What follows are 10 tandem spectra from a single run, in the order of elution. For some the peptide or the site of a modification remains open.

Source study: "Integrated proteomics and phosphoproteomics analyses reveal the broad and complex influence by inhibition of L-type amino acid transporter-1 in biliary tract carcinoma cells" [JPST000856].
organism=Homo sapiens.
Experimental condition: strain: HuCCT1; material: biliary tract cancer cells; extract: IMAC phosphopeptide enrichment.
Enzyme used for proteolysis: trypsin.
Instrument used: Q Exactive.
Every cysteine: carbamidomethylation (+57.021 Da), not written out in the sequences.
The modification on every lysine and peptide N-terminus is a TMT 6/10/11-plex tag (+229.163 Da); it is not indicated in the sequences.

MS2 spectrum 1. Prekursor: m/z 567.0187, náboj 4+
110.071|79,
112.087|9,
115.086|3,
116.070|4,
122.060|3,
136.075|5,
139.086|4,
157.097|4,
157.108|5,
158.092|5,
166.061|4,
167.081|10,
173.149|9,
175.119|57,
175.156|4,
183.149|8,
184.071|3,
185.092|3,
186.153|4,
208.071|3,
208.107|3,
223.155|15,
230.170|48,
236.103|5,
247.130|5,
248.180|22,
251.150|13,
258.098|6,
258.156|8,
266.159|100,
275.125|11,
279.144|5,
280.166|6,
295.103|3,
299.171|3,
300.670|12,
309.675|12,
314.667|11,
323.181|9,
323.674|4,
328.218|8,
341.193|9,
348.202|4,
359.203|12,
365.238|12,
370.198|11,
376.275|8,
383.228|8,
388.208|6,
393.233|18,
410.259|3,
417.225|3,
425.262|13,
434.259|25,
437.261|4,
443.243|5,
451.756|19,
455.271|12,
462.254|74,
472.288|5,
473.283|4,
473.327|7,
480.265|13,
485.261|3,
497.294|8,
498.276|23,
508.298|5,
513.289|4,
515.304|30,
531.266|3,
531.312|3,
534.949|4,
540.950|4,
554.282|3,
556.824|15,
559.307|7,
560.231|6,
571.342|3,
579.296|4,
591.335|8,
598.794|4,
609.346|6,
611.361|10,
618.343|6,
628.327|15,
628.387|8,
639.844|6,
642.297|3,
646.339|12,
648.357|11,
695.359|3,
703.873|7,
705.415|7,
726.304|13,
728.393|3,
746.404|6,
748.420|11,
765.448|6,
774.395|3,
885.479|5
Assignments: 175.119 is y1+ +R, 515.304 is y4+ +PSR, 258.156 is y4++, 628.387 is y5+ +I, 765.448 is y6+ +H, 383.228 is y6++, 451.756 is y7++ +H, 508.298 is y8++ +I, 556.824 is y9++ +P, 393.233 is b1+ +Y, 560.231 is b2+ +S(+79.97), 157.108 is y1-H2O+, 158.092 is y1-NH3+, 497.294 is y4-H2O+, 498.276 is y4-NH3+, 611.361 is y5-NH3+, 748.420 is y6-NH3+, 885.479 is y7-NH3+, 443.243 is y7-NH3++, 591.335 is y10-H3PO4++, 648.357 is y11-H3PO4++, 462.254 is b2-H3PO4+, 559.307 is b3-H3PO4+, 646.339 is b4-H3PO4+, 726.304 is b4-H2O+, 774.395 is b5-H3PO4+, 365.238 is a1+, 157.097 is int. PS-CO, 167.081 is int. PS-H2O, 185.092 is int. PS, 223.155 is int. IH-CO, 247.130 is int. HH-CO, 251.150 is int. IH, 275.125 is int. HH, 323.181 is int. PSR-H2O, 341.193 is int. PSR, 348.202 is int. PIH, 388.208 is int. IHH, 485.261 is int. PIHH, 110.071 is H immonium, 112.087 is R-NH3 immonium, 136.075 is Y immonium, 230.170 is cleaved tag
Leading candidate: YS(+79.97)PSQNS(+79.97)PIHHIPSRR
Confidence in the match: 0.95
Not ruled out: n/a
Theoretical neutral mass: 2264.0456 Da | Precursor error: +0.1 ppm | Protein's organism: Homo sapiens | Observed mass: 2264.046 Da | Order not fixed by the main ion series: P3-S7, P13-R15

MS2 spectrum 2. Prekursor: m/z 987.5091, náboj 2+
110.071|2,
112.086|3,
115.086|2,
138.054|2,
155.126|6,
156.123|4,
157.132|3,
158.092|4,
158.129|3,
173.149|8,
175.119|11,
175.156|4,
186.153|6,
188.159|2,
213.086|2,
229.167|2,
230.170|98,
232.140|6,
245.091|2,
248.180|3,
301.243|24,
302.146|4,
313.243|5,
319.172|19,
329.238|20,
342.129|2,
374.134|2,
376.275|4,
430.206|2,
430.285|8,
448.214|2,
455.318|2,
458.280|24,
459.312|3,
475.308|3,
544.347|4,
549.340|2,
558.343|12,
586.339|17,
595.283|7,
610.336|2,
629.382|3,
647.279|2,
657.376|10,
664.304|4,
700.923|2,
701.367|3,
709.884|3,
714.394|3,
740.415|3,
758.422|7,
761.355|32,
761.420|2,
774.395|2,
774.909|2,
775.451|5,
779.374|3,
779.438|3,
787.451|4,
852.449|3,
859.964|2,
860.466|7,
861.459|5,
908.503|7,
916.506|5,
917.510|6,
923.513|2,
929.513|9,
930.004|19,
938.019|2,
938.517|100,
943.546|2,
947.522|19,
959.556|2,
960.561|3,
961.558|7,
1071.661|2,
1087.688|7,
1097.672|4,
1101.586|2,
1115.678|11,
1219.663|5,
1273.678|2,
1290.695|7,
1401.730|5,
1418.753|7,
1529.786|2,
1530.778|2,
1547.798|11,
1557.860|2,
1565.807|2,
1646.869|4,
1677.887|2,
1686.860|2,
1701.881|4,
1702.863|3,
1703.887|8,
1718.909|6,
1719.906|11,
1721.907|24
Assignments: 175.119 is y1+ +R, 232.140 is y2+ +G, 319.172 is y3+ +S, 448.214 is y4+ +E, 595.283 is y5+ +F, 329.238 is b1+ +V, 458.280 is b2+ +E, 586.339 is b3+ +Q, 657.376 is b4+ +A, 758.422 is b5+ +T, 1115.678 is b6+ +K, 558.343 is b6++, 158.092 is y1-NH3+, 302.146 is y3-NH3+, 430.206 is y4-H2O+, 664.304 is y6-H3PO4+, 761.355 is y7-H3PO4+, 1219.663 is y9-H3PO4+, 610.336 is y9-H3PO4++, 1290.695 is y10-H3PO4+, 1418.753 is y11-H3PO4+, 709.884 is y11-H3PO4++, 1547.798 is y12-H3PO4+, 774.395 is y12-H3PO4++, 740.415 is b5-H2O+, 1097.672 is b6-H2O+, 549.340 is b6-H2O++, 1557.860 is b10-H3PO4+, 779.438 is b10-H3PO4++, 301.243 is a1+, 430.285 is a2+, 629.382 is a4+, 1087.688 is a6+, 938.517 is p-H3PO4++, 455.318 is int. KP, 459.312 is int. TK, 112.086 is R-NH3 immonium, 230.170 is cleaved tag
Leading candidate: VEQATKPS(+79.97)FESGR
Confidence in the match: 0.99
Not ruled out: n/a
Theoretical neutral mass: 1973.0025 Da | Precursor error: +0.6 ppm | Protein's organism: Homo sapiens | Observed mass: 1973.004 Da | Order not fixed by the main ion series: P7-S8

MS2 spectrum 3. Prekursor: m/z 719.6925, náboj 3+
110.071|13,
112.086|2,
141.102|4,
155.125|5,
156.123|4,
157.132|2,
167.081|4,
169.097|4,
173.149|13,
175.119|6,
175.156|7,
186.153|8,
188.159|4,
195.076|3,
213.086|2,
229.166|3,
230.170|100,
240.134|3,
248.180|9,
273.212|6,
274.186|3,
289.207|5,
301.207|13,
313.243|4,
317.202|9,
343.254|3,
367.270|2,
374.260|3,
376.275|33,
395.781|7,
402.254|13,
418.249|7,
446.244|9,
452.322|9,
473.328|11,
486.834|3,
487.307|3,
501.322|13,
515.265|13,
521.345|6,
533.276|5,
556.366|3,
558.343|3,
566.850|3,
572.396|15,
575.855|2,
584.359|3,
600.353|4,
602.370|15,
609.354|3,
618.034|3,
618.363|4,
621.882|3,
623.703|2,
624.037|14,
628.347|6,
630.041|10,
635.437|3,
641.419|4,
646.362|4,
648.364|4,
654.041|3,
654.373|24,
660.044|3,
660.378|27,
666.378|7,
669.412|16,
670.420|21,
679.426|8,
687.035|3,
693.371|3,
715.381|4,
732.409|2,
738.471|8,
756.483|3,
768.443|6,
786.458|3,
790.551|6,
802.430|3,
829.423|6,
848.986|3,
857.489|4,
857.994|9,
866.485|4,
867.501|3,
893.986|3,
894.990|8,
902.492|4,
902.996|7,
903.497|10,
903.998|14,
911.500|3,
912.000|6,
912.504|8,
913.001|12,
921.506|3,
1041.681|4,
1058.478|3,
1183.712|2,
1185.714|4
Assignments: 376.275 is y1+ +K, 367.270 is y2++ +K, 790.551 is y3+ +G, 395.781 is y3++, 452.322 is y4++ +I, 317.202 is b1+ +S, 446.244 is b2+ +E, 533.276 is b3+ +S, 646.362 is b4+ +L, 486.834 is y5-H3PO4++, 566.850 is y6-H3PO4++, 515.265 is b3-H2O+, 628.347 is b4-H2O+, 715.381 is b5-H3PO4+, 829.423 is b6-H3PO4+, 289.207 is a1+, 418.249 is a2+, 618.363 is a4+, 687.035 is p-H3PO4+++, 230.170 is cleaved tag
Leading candidate: SESLS(+79.97)NCS(+79.97)IGKK
Confidence in the match: 0.95
Not ruled out: n/a
Theoretical neutral mass: 2156.0558 Da | Precursor error: -0.1 ppm | Protein's organism: Homo sapiens | Observed mass: 2156.056 Da | Order not fixed by the main ion series: S5-S8

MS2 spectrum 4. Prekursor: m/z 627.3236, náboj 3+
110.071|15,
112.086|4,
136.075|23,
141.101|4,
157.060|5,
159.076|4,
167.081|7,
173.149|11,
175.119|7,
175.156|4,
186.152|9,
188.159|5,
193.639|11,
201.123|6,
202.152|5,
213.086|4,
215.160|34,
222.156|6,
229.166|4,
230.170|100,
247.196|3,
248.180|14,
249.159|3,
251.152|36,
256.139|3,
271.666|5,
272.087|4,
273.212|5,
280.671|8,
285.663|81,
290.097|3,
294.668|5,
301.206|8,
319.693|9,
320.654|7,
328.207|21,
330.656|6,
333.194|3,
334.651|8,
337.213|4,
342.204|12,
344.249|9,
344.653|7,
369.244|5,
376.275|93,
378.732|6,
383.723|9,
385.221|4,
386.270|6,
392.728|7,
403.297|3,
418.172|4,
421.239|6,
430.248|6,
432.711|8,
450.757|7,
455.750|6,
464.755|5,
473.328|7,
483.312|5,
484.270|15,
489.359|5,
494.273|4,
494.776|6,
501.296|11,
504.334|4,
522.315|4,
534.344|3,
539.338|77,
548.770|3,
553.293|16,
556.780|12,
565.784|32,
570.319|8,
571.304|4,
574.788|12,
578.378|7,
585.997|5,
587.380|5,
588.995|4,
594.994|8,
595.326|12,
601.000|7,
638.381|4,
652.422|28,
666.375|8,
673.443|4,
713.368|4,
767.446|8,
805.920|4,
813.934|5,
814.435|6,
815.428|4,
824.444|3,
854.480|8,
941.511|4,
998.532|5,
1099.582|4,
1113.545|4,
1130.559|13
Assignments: 376.275 is y1+ +K, 539.338 is y2+ +Y, 652.422 is y3+ +L, 767.446 is y4+ +D, 854.480 is y5+ +S, 941.511 is y6+ +S, 998.532 is y7+ +G, 1099.582 is y8+ +T, 386.270 is b1+ +R, 193.639 is b1++, 501.296 is b2+ +D, 251.152 is b2++, 334.651 is b3++ +S(+79.97), 522.315 is y2-NH3+, 484.270 is b2-NH3+, 570.319 is b3-H3PO4+, 285.663 is b3-H3PO4++, 342.204 is b4-H3PO4++, 392.728 is b5-H3PO4++, 432.711 is b5-H2O++, 421.239 is b6-H3PO4++, 464.755 is b7-H3PO4++, 1130.559 is b9-H3PO4+, 565.784 is b9-H3PO4++, 159.076 is int. TG, 272.087 is int. SSD-H2O, 290.097 is int. SSD, 112.086 is R-NH3 immonium, 136.075 is Y immonium, 230.170 is cleaved tag
Leading candidate: RDS(+79.97)LTGSSDLYK
Confidence in the match: 0.99
Not ruled out: n/a
Theoretical neutral mass: 1878.9494 Da | Precursor error: -0.2 ppm | Protein's organism: Homo sapiens | Observed mass: 1878.949 Da | Order not fixed by the main ion series: none

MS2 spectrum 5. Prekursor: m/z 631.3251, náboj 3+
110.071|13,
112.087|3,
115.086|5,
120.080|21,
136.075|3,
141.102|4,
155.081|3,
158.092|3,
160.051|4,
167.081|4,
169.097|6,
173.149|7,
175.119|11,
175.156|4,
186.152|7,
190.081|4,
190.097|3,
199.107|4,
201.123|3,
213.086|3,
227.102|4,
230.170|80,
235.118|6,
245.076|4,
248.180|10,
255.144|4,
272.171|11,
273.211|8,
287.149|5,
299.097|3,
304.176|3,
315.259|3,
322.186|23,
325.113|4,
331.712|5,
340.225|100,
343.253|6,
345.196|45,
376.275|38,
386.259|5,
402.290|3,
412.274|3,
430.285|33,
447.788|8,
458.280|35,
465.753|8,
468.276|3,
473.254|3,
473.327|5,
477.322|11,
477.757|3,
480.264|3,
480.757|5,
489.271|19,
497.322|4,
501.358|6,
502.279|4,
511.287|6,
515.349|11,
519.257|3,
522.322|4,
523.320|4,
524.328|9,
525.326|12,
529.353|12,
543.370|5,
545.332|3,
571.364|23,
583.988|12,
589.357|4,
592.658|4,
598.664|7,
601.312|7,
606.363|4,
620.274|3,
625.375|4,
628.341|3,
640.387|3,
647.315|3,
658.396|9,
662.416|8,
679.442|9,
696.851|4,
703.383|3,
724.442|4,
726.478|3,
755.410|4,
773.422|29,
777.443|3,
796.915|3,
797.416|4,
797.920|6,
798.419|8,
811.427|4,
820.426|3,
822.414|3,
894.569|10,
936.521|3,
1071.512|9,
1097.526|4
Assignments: 376.275 is y1+ +K, 679.442 is y3+ +FR, 340.225 is y3++, 345.196 is b1+ +D, 458.280 is b2+ +I, 571.364 is b3+ +I, 658.396 is b4+ +S, 773.422 is b5+ +D, 515.349 is y2-NH3+, 662.416 is y3-NH3+, 331.712 is y3-NH3++, 777.443 is y4-NH3+, 511.287 is y7-H3PO4++, 640.387 is b4-H2O+, 755.410 is b5-H2O+, 430.285 is a2+, 543.370 is a3+, 598.664 is p-H3PO4+++, 201.123 is int. IS, 304.176 is int. FR, 112.087 is R-NH3 immonium, 120.080 is F immonium, 230.170 is cleaved tag
Leading candidate: DIISDTS(+79.97)GDFRK
Confidence in the match: 0.50
Not ruled out: DIISDT(+79.97)SGDFRK (confidence 0.50)
Observed mass: 1890.953 Da

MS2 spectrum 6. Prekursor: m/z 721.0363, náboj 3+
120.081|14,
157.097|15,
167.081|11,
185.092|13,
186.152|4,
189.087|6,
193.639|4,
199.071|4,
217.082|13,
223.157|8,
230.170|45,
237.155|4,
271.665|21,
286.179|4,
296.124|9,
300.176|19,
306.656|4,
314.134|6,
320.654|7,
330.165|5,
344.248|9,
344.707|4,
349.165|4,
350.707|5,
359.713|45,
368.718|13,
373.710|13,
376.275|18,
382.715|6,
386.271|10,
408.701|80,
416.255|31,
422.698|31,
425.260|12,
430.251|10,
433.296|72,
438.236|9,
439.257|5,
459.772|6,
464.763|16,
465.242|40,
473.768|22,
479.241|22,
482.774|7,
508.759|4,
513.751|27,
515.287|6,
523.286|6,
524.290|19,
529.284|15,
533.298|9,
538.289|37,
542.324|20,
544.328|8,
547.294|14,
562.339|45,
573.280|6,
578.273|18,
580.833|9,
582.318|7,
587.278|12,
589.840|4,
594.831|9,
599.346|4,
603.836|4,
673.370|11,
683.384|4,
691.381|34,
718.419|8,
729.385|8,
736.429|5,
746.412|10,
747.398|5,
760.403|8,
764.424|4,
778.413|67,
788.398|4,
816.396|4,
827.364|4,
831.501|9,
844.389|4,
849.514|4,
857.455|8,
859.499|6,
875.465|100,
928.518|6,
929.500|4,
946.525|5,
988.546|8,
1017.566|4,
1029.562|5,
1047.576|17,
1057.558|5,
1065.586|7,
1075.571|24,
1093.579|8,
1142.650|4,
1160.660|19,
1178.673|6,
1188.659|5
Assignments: 376.275 is y1+ +K, 433.296 is y2+ +G, 562.339 is y3+ +E, 691.381 is y4+ +E, 778.413 is y5+ +S, 875.465 is y6+ +P, 438.236 is y6++, 988.546 is y7+ +L, 386.271 is b1+ +R, 193.639 is b1++, 237.155 is b2++ +S, 320.654 is b3++ +S(+79.97), 349.165 is b4++ +G, 844.389 is b5+ +F, 422.698 is b5++, 479.241 is b6++ +I, 587.278 is b8++ +SE, 544.328 is y3-H2O+, 673.370 is y4-H2O+, 760.403 is y5-H2O+, 857.455 is y6-H2O+, 542.324 is b3-H3PO4+, 271.665 is b3-H3PO4++, 599.346 is b4-H3PO4+, 300.176 is b4-H3PO4++, 746.412 is b5-H3PO4+, 827.364 is b5-NH3+, 373.710 is b5-H3PO4++, 859.499 is b6-H3PO4+, 430.251 is b6-H3PO4++, 946.525 is b7-H3PO4+, 473.768 is b7-H3PO4++, 513.751 is b7-H2O++, 1075.571 is b8-H3PO4+, 538.289 is b8-H3PO4++, 578.273 is b8-H2O++, 1188.659 is b9-H3PO4+, 594.831 is b9-H3PO4++, 816.396 is a5+, 157.097 is int. PS-CO, 167.081 is int. PS-H2O, 185.092 is int. PS, 189.087 is int. SE-CO, 199.071 is int. SE-H2O, 217.082 is int. SE, 296.124 is int. PSE-H2O, 314.134 is int. PSE, 330.165 is int. ISE, 120.081 is F immonium, 230.170 is cleaved tag
Leading candidate: RSS(+79.97)GFISELPSEEGK
Confidence in the match: 0.75
Not ruled out: RS(+79.97)SGFISELPSEEGK (confidence 0.20)
Protein's organism: Homo sapiens | Observed mass: 2160.087 Da

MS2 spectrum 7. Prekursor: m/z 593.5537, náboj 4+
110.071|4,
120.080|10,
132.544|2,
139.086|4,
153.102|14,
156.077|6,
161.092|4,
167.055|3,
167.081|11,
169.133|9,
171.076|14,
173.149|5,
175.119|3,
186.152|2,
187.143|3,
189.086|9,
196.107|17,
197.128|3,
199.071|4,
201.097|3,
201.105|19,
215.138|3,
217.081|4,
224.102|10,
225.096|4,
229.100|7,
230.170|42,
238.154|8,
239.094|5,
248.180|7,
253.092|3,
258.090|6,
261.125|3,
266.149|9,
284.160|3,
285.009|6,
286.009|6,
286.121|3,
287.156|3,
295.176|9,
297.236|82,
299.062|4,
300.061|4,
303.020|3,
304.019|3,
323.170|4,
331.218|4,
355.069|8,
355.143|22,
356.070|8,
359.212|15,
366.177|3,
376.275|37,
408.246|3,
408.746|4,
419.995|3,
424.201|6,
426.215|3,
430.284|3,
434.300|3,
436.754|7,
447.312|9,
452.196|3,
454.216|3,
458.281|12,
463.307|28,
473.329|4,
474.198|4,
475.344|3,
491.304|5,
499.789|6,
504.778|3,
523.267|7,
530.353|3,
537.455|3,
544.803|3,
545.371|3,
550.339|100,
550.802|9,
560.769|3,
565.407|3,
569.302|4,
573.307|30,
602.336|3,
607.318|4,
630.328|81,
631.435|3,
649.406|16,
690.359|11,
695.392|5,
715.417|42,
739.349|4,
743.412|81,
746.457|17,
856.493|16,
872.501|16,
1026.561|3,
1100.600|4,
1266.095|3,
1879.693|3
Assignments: 376.275 is y1+ +K, 463.307 is y2+ +S, 550.339 is y3+ +S, 649.406 is y4+ +V, 746.457 is y5+ +P, 359.212 is b1+ +E, 458.281 is b2+ +V, 573.307 is b3+ +D, 630.328 is b4+ +G, 743.412 is b5+ +L, 856.493 is b6+ +L, 408.246 is y6-H3PO4++, 872.501 is y7-H3PO4+, 436.754 is y7-H3PO4++, 1100.600 is y9-H3PO4+, 550.802 is y9-H3PO4++, 1026.561 is b8-H2O+, 331.218 is a1+, 430.284 is a2+, 602.336 is a4+, 715.417 is a5+, 161.092 is int. TS-CO, 169.133 is int. PV-CO, 171.076 is int. TS-H2O, 187.143 is int. LT-CO, 189.086 is int. TS, 197.128 is int. PV, 199.071 is int. SE-H2O, 201.105 is int. PM-CO, 215.138 is int. LT, 217.081 is int. SE, 229.100 is int. PM, 266.149 is int. PVS-H2O, 284.160 is int. PVS, 286.121 is int. PMG, 356.070 is int. MGS(+79.97), 230.170 is cleaved tag
Leading candidate: EVDGLLTSEPMGS(+79.97)PVSSK
Confidence in the match: 0.99
Not ruled out: n/a
Theoretical neutral mass: 2370.1795 Da | Precursor error: +2.6 ppm | Protein's organism: Homo sapiens | Observed mass: 2370.186 Da | Order not fixed by the main ion series: T7-S13

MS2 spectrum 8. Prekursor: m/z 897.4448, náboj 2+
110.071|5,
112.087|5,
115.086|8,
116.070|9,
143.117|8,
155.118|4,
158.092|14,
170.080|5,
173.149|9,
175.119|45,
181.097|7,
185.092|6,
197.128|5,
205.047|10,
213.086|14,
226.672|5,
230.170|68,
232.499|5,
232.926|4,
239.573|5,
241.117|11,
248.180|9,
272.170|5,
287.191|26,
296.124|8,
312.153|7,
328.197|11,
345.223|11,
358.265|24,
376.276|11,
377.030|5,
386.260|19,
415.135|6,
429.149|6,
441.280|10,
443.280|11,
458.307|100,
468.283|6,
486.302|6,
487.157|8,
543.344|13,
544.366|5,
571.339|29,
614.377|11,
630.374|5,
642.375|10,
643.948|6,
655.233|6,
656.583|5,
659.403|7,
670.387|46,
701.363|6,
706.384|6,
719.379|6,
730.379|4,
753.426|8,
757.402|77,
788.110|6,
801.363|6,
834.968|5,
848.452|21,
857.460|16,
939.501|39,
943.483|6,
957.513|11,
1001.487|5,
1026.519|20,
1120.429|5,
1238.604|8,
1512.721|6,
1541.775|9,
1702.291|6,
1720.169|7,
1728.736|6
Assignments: 175.119 is y1+ +R, 345.223 is y3+ +GL, 458.307 is y4+ +L, 670.387 is y6+ +PD, 287.191 is b1+ +G, 386.260 is b2+ +V, 443.280 is b3+ +G, 571.339 is b4+ +Q, 642.375 is b5+ +A, 757.402 is b6+ +D, 943.483 is b7+ +W, 158.092 is y1-NH3+, 328.197 is y3-NH3+, 441.280 is y4-NH3+, 753.426 is y7-H3PO4+, 939.501 is y8-H3PO4+, 1026.519 is b8-H3PO4+, 1238.604 is b10-H3PO4+, 358.265 is a2+, 543.344 is a4+, 614.377 is a5+, 848.452 is p-H3PO4++, 185.092 is int. PD-CO, 213.086 is int. PD, 112.087 is R-NH3 immonium, 230.170 is cleaved tag
Leading candidate: GVGQADWT(+79.97)PDLGLR
Confidence in the match: 0.99
Not ruled out: n/a
Theoretical neutral mass: 1792.8712 Da | Precursor error: +2.1 ppm | Protein's organism: Homo sapiens | Observed mass: 1792.875 Da | Order not fixed by the main ion series: P9-D10, G12-L13

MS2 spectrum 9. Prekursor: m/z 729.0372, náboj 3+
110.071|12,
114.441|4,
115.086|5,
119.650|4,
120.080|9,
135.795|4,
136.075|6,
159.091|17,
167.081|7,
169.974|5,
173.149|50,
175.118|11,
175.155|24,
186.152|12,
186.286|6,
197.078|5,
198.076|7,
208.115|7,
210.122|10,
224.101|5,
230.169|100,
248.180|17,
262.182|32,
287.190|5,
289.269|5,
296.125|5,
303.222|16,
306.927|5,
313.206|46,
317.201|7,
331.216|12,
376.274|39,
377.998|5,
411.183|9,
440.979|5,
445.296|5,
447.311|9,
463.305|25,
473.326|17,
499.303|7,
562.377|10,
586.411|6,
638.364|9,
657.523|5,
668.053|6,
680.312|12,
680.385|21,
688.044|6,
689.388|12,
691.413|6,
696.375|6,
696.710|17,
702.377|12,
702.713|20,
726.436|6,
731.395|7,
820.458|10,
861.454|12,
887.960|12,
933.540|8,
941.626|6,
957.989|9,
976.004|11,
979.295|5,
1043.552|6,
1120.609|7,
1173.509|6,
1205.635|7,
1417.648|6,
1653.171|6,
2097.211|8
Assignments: 376.274 is y1+ +K, 463.305 is y2+ +S, 562.377 is y3+ +V, 691.413 is y4+ +E, 820.458 is y5+ +E, 933.540 is y6+ +L, 638.364 is y8++ +RW, 731.395 is y10++ +AD, 887.960 is y13++ +PSE, 411.183 is b1+ +T(+79.97), 445.296 is y2-H2O+, 696.375 is p-H3PO4+++, 159.091 is W immonium, 230.169 is cleaved tag
Leading candidate: T(+79.97)PSEADRWLEEVSK
Confidence in the match: 0.95
Not ruled out: n/a
Theoretical neutral mass: 2184.0870 Da | Precursor error: +1.3 ppm | Protein's organism: Homo sapiens | Observed mass: 2184.090 Da | Order not fixed by the main ion series: P2-E4, A5-D6, R7-W8

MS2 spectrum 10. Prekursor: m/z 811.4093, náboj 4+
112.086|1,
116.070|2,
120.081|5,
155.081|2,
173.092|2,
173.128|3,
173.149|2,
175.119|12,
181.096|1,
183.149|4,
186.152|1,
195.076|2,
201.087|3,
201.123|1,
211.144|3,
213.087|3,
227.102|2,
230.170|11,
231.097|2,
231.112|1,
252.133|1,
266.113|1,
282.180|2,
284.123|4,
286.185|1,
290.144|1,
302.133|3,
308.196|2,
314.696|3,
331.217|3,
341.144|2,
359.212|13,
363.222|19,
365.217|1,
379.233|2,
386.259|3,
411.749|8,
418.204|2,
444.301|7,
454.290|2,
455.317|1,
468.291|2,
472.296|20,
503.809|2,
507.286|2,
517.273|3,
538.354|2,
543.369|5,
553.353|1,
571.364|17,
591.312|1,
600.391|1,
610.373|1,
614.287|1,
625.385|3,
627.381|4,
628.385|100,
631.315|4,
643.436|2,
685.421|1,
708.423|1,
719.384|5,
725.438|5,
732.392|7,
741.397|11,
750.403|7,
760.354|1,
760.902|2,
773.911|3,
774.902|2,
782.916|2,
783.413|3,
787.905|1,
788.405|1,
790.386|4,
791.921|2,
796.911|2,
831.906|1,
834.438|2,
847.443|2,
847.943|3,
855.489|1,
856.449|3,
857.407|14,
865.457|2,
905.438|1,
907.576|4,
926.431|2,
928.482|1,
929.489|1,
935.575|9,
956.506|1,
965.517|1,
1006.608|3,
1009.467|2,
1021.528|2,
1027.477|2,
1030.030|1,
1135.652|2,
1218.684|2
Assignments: 175.119 is y1+ +R, 290.144 is y2+ +D, 418.204 is y3+ +Q, 517.273 is y4+ +V, 631.315 is y5+ +N, 760.354 is y6+ +E, 857.407 is y7+ +P, 790.386 is y11++, 359.212 is b1+ +E, 472.296 is b2+ +L, 571.364 is b3+ +V, 628.385 is b4+ +G, 725.438 is b5+ +P, 935.575 is b7+ +PL, 1006.608 is b8+ +A, 1135.652 is b9+ +E, 614.287 is y5-NH3+, 926.431 is y8-H3PO4+, 1027.477 is y9-H3PO4+, 741.397 is y11-H3PO4++, 831.906 is y12-H3PO4++, 905.438 is y13-H3PO4++, 454.290 is b2-H2O+, 553.353 is b3-H2O+, 610.373 is b4-H2O+, 1218.684 is b10-H2O+, 331.217 is a1+, 444.301 is a2+, 543.369 is a3+, 600.391 is a4+, 907.576 is a7+, 155.081 is int. GP, 173.092 is int. AE-CO, 173.128 is int. TV-CO, 183.149 is int. PL-CO, 201.087 is int. AE, 201.123 is int. TV, 211.144 is int. PL, 213.087 is int. ET-H2O, 227.102 is int. PE, 231.097 is int. ET, 252.133 is int. GPP, 282.180 is int. PLA, 284.123 is int. AET-H2O, 302.133 is int. AET, 308.196 is int. PPL, 341.144 is int. PEN, 365.217 is int. GPPL, 379.233 is int. PPLA, 455.317 is int. PK, 112.086 is R-NH3 immonium, 120.081 is F immonium, 230.170 is cleaved tag
Leading candidate: ELVGPPLAETVFT(+79.97)PKTS(+79.97)PENVQDR
Confidence in the match: 0.80
Not ruled out: ELVGPPLAET(+79.97)VFTPKTS(+79.97)PENVQDR (confidence 0.15)
Protein's organism: Homo sapiens | Observed mass: 3241.608 Da